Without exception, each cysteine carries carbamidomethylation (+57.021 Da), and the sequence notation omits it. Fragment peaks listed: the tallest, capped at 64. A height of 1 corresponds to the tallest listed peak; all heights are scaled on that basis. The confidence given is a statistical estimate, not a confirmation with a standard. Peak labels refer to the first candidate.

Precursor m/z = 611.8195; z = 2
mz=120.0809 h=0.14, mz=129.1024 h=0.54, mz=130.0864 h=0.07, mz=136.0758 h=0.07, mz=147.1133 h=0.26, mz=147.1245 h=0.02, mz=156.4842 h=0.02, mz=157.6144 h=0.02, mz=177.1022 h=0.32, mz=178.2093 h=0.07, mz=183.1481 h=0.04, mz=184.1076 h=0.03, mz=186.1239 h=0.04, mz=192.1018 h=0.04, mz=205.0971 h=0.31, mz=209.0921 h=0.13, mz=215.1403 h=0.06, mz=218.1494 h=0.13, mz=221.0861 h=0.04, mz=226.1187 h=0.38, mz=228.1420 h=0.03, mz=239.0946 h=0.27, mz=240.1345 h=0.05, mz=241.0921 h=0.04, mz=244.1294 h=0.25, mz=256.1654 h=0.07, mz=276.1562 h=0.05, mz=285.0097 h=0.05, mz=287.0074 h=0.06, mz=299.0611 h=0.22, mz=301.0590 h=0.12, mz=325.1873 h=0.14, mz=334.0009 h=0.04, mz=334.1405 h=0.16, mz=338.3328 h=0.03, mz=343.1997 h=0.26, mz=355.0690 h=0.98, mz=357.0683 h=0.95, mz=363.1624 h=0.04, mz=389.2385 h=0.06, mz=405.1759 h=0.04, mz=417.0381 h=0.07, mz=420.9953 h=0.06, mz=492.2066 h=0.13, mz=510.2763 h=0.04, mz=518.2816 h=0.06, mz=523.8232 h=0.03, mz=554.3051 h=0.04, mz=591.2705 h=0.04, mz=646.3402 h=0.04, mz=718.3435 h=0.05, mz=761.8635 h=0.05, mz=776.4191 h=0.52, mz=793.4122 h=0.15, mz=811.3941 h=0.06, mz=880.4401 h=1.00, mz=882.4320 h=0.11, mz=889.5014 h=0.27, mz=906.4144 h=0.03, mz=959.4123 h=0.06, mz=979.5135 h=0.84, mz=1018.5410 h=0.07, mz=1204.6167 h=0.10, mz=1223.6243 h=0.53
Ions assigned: 147.1133 y1 +K | 276.1562 y2 +E | 389.2385 y3 +I | 518.2816 y4 +E | 646.3402 y5 +Q | 793.4122 y6 +F | 880.4401 y7 +S | 979.5135 y8 +V | 554.3051 y9(2+) +K | 244.1294 b2 +DK | 343.1997 b3 +V | 129.1024 y1-H2O | 130.0864 y1-NH3 | 226.1187 b2-H2O | 325.1873 b3-H2O | 405.1759 internal FQE | 492.2066 internal SFQE | 120.0809 immonium F
Candidates, best first:
1. DKVSFQEIEK, 99%
PTMs: none; Chemical formula: C54H87N13O19; Cleavages seen: 9 of 9; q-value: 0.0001; Source protein: Tetraspanin (LOC113495786, A0A7E5VQB9)

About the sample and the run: Species in the dataset: Spodoptera frugiperda and Trichoplusia ni. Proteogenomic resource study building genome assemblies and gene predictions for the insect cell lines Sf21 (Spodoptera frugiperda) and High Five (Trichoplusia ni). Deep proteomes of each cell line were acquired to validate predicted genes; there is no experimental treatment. Sample conditions: strain: High Five; material: cells; extract: tryptic peptides, high pH reversed-phase prefractionated; method: MaxQuant Andromeda peak list, HCD FTMS. Protein cleavage by trypsin. The peak lists were processed by MaxQuant, which moves fragments of known charge to their 1+ m/z.